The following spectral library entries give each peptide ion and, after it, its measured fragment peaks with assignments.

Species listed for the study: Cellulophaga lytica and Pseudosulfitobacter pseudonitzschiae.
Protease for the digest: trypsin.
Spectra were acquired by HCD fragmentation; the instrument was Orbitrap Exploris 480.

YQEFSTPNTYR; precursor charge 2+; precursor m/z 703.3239
101.071	7 "imm Q"
102.055	8 "imm E"
118.086	10
129.102	66
136.076	97 "imm Y"
159.092	10
169.097	6
175.119	12 "y1"
181.097	33
183.077	9
183.113	6
186.124	12
200.103	26
201.126	6
226.119	8
229.118	17
235.144	10
242.151	5
244.131	9
258.109	8
263.139	11
275.103	12 "b2-NH3"
284.125	15
292.129	45 "b2"
313.186	5
399.233	4
399.727	8
404.145	5 "b3-NH3"
412.219	19
421.172	22 "b3"
530.285	23
533.270	6
557.278	5
565.822	5
570.812	15
575.291	7
579.820	17
604.305	14
612.786	10 "y10-H2O^2"
633.302	5 "y5-NH3"
642.357	20
644.342	18
648.673	7
650.327	44 "y5"
654.678	9
655.012	6
661.326	67
679.878	6
680.382	8
685.359	8
693.875	25
694.374	37
707.370	5
711.343	24
711.846	35
743.404	5
751.373	19 "y6"
760.887	5
761.376	10
769.435	4
778.420	7
825.404	4
825.902	6
829.409	5
830.400	8
831.416	5
835.431	10
835.932	15
838.407	54 "y7"
844.446	10
846.454	5
847.407	62
874.442	6
875.445	13
899.985	6
930.477	8
931.479	12
945.482	7
946.471	10
948.479	9
949.496	5
968.000	4
972.515	5
981.518	6
985.475	54 "y8"
1010.470	28
1043.540	8
1057.511	5
1058.517	6
1059.537	7
1074.523	7
1075.524	9
1096.508	7 "y9-H2O"
1114.517	100 "y9"
1138.571	6
1142.625	8
1225.549	13 "y10-NH3"
1387.760	5
1421.695	6
1422.682	9
Confidence: 99%

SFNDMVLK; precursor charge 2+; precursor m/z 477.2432
104.053	2 "imm M"
120.081	19 "imm F"
126.055	1
129.102	5 "y1-H2O"
130.086	4 "y1-NH3"
144.081	1
147.113	9 "y1"
159.092	1
162.091	5
171.077	1
189.103	1
207.113	100 "a2"
230.077	6 "int(ND)"
235.108	10 "b2"
242.187	2 "y2-H2O"
247.075	2 "int(DM)"
249.124	2
260.197	12 "y2"
262.118	1 "int(FN)"
277.118	3
333.123	3
344.092	1
346.143	2 "int(DMV)"
359.266	6 "y3"
361.118	20 "int(NDM)"
415.164	1
432.189	2
433.726	1 "y7^2"
443.160	2
460.185	14 "int(NDMV)"
464.178	2 "b4"
469.223	2
490.304	8 "y4"
519.220	1
534.765	1
568.291	3
573.272	2
605.332	11 "y5"
606.793	1
696.384	2
702.351	8 "y6-NH3"
703.346	2
719.376	58 "y6"
730.342	4
849.418	2 "y7-NH3"
866.440	4 "y7"
Confidence: 99%

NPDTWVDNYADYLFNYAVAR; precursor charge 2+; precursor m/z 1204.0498
172.196	4
212.103	11 "b2"
226.120	6
233.165	5
246.157	7 "y2"
261.159	6
288.136	7
314.134	6 "int(PDT)"
318.141	5
318.182	21
327.131	10 "b3"
339.203	8
345.228	6 "y3"
389.221	7
403.269	12
410.167	11 "b4-H2O"
411.149	13 "b4-NH3"
416.260	5 "y4"
428.179	17 "b4"
502.301	8
521.298	5
569.339	28
570.332	5
579.330	6 "y5"
586.257	10
596.238	10 "b5-H2O"
633.116	5
656.373	24
672.355	5
693.370	16 "y6"
694.349	5
695.310	6 "b6-H2O"
696.300	6 "b6-NH3"
713.327	9 "b6"
785.412	6
800.359	5
803.432	20
840.441	16 "y7"
937.410	6
950.514	18
953.527	13 "y8"
1027.827	5
1063.607	9
1116.587	17 "y9"
1187.068	5
1195.095	7
1196.083	6
1198.570	7
1231.608	18 "y10"
1290.727	9
1302.647	29 "y11"
1336.678	16
1337.145	10
1466.716	11
1480.262	9
1579.797	7
1580.777	10
1581.740	6
1587.853	100
1694.775	14 "y14"
1695.789	20 "y14+i"
1718.905	13
1793.838	13 "y15"
1794.864	11
1819.946	7
Confidence: 90%